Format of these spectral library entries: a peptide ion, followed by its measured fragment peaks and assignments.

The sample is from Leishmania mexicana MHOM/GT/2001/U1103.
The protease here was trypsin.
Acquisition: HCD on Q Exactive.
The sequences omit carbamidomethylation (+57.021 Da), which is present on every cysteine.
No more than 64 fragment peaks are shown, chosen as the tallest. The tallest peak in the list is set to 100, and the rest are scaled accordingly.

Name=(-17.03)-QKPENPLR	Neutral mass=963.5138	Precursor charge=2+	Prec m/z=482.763
m/e|I %|assignment
181.061|4|
183.113|11|
183.149|4|int PL-CO
185.129|2|
189.087|4|
195.113|3|
197.129|3|
199.108|17|int PE-CO
201.123|3|
211.144|4|int PL
217.082|3|
222.124|13|b2-H2O
226.119|3|
227.102|17|int PE
240.134|27|b2
244.165|5|
245.077|3|
246.089|3|
246.156|3|
254.150|4|
255.109|4|
258.145|3|
261.090|3|
261.155|3|
267.116|3|
271.176|3|y2-NH3
272.171|6|
276.156|3|
288.202|3|y2
290.172|3|
309.191|3|a3
323.134|3|int PEN-H2O
337.187|4|b3
341.145|14|int PEN
341.217|2|
345.215|3|
363.201|10|y6++
367.245|3|y3-H2O
368.230|12|y3-NH3
385.256|39|y3
466.229|3|b4
499.298|53|y4
521.218|6|
562.307|4|
563.243|2|b5-NH3
610.331|5|y5-H2O
611.324|4|
628.341|42|y5
632.254|3|
634.322|4|
639.310|4|
649.277|7|
677.331|3|b6
707.383|3|y6-H2O
708.368|8|y6-NH3
721.366|3|
725.394|100|y6
747.379|3|
760.306|4|
763.377|3|
764.369|11|
777.338|3|
781.400|3|
809.414|3|
Reliability: 0.99

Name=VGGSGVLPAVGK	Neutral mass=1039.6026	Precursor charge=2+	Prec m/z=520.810
m/e|I %|assignment
184.072|5|int GGS-H2O
186.124|7|a3
197.128|5|
201.123|6|
202.082|5|int GGS
204.134|27|y2
211.144|6|int LP
214.119|10|b3
214.154|6|
226.118|8|int SGV-H2O
241.093|6|
244.129|6|int SGV
251.102|7|
255.144|7|
256.129|4|
258.145|7|
259.104|6|int GGSG
268.165|20|int PAV
272.124|15|
272.171|14|
273.154|6|a4
282.181|8|int LPA
283.141|5|b4-H2O
286.151|7|
288.202|7|
299.062|5|
300.062|6|
301.150|5|b4
303.203|24|y3
312.166|8|
313.149|5|
325.187|9|int PAVG
330.177|12|a5
333.190|5|
340.161|8|b5-H2O
341.218|8|
343.196|6|
353.255|5|
358.171|13|b5
374.241|7|y4
381.250|7|int VLPA
407.194|5|
412.220|5|
426.235|4|
429.245|4|
443.262|8|
453.285|4|
471.293|100|y5
507.267|34|
566.368|4|
574.239|7|
575.318|5|
584.377|32|y6
606.336|20|
646.354|5|
683.443|4|y7
738.407|4|b9
740.468|12|y8
769.398|20|
801.372|5|
871.396|6|
884.426|6|
941.450|16|
941.545|9|y11
Reliability: 0.99